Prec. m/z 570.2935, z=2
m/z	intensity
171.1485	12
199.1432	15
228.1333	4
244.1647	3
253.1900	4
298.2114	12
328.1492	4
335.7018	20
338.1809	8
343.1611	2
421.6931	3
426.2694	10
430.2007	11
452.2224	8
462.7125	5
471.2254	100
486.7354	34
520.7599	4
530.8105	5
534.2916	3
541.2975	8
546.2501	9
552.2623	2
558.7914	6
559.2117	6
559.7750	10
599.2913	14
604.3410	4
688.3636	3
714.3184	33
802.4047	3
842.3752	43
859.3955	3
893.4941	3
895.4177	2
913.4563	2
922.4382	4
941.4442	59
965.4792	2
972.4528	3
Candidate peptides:
* VVVQDFNYR (99%)
PTMs: none
Molecular formula: C52H78N14O15
Theoretical neutral mass: 1138.5771 Da
Identified fragments:
ion	m/z
y7²⁺	471.2254
y7	941.4442
y6	842.3752
y5	714.3184
b2	199.1432
y4	599.2913
b3	298.2114
a2	171.1485
b4	426.2694
y2	338.1809
y3	452.2224
b5	541.2975
y7-NH3²⁺	462.7125
int. VQ	228.1333
y8²⁺	520.7599
y6²⁺	421.6931
b7	802.4047
b6	688.3636
int. VQD	343.1611

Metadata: The protein sample was treated with trypsin for digestion. Run on LTQ Orbitrap Velos, fragmented with CID.